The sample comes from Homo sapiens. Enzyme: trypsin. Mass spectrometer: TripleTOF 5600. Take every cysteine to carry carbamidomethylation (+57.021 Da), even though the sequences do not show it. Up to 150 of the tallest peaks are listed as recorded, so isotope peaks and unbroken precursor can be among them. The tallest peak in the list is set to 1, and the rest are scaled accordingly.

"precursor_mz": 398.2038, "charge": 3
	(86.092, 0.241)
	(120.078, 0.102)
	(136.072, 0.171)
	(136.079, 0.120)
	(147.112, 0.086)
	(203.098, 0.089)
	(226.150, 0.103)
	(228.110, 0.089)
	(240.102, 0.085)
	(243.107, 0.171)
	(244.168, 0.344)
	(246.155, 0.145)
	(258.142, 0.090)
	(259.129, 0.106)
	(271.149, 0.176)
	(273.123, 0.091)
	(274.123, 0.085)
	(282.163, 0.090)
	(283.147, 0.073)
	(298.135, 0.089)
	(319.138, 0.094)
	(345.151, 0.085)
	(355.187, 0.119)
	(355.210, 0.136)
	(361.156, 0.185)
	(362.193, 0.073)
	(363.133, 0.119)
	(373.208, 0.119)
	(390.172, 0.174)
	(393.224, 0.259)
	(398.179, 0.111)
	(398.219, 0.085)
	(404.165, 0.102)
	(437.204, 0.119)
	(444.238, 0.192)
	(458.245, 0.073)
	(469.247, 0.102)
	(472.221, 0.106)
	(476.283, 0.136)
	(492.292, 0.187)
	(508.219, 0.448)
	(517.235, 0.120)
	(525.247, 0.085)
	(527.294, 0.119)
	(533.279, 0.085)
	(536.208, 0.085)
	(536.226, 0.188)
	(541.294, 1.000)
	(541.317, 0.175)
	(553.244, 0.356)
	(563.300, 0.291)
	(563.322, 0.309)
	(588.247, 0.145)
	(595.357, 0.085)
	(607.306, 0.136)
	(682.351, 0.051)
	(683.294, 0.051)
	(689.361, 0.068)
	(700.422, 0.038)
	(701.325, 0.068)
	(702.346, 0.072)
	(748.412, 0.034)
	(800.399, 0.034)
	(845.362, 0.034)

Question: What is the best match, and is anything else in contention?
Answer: AGNFYVPAEPK [almost certain]

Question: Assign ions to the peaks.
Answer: 120.078 [immonium F] | 136.072 [immonium Y] | 147.112 [y1] | 243.107 [b3] | 244.168 [y2] | 271.149 [y5^2+] | 298.135 [int(PAE)] | 319.138 [int(GNF)] | 373.208 [y3] | 390.172 [b4] | 444.238 [y4] | 536.208 [b5-NH3] | 541.294 [y5] | 553.244 [b5]

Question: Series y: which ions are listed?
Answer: y1, y2, y3, y4 and y5.